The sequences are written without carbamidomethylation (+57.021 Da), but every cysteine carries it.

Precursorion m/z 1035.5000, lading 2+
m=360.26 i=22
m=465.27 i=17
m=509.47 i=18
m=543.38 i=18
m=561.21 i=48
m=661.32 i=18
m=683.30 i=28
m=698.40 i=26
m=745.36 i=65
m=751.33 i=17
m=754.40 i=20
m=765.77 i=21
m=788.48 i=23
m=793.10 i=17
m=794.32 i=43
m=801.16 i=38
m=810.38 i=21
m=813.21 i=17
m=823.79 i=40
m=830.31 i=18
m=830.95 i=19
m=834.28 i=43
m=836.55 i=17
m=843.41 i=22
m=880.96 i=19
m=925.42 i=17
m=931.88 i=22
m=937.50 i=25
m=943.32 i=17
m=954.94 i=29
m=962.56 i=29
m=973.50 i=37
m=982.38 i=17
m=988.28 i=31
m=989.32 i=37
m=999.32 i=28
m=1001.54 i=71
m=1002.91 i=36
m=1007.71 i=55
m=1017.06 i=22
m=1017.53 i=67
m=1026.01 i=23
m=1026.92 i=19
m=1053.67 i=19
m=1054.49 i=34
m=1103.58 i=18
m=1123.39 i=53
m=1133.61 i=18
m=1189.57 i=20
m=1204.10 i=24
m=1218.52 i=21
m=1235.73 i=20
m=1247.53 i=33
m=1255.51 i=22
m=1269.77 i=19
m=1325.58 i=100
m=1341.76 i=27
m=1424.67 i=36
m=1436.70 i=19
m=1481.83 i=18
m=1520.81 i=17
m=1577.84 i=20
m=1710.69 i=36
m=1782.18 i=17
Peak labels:
360.26 → y_4
745.36 → y_8
988.28 → y_11
1247.53 → y_13
823.79 → y_16++
1325.58 → b_13
1424.67 → b_14
1481.83 → b_15
1710.69 → b_17
962.56 → b_20++
843.41 → y_9-NH3
Call: VGPGNRLECVAGDVGNDAAAK
Assignment confidence: highly likely
Molecular formula: C84H140N28O31S
Mass error: -5.1 ppm
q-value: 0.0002

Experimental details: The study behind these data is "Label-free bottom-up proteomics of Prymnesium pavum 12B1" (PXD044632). Source species: Prymnesium parvum. Digested with trypsin. Peptides were fragmented with CID and the spectra were recorded on Orbitrap Fusion. Low-resolution MS/MS; allow 0.5 m/z on fragment masses.